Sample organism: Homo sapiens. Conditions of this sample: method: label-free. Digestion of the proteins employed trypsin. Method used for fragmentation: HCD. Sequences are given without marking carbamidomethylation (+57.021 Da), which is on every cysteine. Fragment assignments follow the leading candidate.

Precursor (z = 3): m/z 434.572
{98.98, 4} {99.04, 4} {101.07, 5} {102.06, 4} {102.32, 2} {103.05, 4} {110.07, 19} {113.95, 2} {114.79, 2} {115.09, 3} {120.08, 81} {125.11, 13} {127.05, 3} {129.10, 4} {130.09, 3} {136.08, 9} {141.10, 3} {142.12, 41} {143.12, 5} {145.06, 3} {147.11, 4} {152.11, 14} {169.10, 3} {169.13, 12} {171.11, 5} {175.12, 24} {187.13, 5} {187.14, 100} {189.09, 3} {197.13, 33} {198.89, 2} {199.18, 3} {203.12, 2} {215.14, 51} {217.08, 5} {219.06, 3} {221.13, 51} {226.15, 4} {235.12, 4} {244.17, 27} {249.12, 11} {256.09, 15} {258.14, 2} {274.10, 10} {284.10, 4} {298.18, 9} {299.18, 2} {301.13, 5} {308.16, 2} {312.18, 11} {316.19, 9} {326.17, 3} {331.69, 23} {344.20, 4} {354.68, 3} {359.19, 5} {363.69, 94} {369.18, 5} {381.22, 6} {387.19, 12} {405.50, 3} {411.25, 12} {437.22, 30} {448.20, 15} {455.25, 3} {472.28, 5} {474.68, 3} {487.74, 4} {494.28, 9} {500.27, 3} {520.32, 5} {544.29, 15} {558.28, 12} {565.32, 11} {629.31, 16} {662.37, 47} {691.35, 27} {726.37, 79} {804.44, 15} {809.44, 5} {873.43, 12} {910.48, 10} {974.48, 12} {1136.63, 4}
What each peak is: 110.07 = immonium H | 120.08 = immonium F | 141.10 = int PA-CO | 169.10 = int PA | 175.12 = y1 | 187.14 = a2 | 197.13 = b2-H2O | 215.14 = b2 | 221.13 = int TF-CO | 249.12 = int TF | 298.18 = int TIT-H2O | 312.18 = y2 | 316.19 = int TIT | 331.69 = y6-CH4SO++ | 363.69 = y6++ | 411.25 = y3 | 437.22 = y7++ | 487.74 = y8++ | 494.28 = y4-CH4SO | 544.29 = y9++ | 558.28 = y4 | 565.32 = y5-CH4SO | 629.31 = y5 | 662.37 = y6-CH4SO | 726.37 = y6 | 809.44 = y7-CH4SO | 873.43 = y7 | 974.48 = y8
Assignment: LTITFPAM[Oxidation]VHR
Posterior probability: 0.99
Mods: oxidation on M8; Monoisotopic mass: 1300.6962 Da; Bonds covered: 9 of 10; Protein match: DNA-directed RNA polymerase I subunit RPA1 (POLR1A, O95602); Organism: Homo sapiens; Order not shown by the fragments: L1-T2